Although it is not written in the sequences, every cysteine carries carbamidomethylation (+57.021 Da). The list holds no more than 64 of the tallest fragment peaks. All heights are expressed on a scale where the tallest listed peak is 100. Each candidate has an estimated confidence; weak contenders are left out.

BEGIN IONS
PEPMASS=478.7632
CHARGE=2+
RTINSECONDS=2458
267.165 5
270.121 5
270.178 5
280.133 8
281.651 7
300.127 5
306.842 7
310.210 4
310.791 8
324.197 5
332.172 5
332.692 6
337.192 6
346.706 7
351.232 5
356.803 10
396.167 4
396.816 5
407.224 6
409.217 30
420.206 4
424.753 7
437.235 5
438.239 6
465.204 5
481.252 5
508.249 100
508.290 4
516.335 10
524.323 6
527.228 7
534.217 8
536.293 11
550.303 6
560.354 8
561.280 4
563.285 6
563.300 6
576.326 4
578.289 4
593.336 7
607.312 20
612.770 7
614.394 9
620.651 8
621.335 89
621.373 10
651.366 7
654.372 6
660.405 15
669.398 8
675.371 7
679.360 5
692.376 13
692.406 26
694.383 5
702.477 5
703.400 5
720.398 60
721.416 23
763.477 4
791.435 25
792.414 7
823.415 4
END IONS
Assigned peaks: b5 508.249, b6 621.335, b7 720.398, b8 791.435, a6 593.336, a7 692.406
First choice: ALDHALVAF (confidence 0.85)
Modifications: none
Elemental formula: C45H69N11O12
Monoisotopic mass: 955.5127 Da
Error: -0.9 ppm
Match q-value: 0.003
Protein match: Deoxyguanosinetriphosphate triphosphohydrolase-like protein (CCNA_02087, B8GX62)
Measured neutral mass: 955.512 Da
Specificity: one end was not made by the enzyme
Stretches of unproven order: A1-A5

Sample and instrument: The sample was sourced from Caulobacter vibrioides NA1000. The sample: strain: NA1000; medium: PYE. Digestion of the proteins employed trypsin. Spectra were acquired on timsTOF Pro.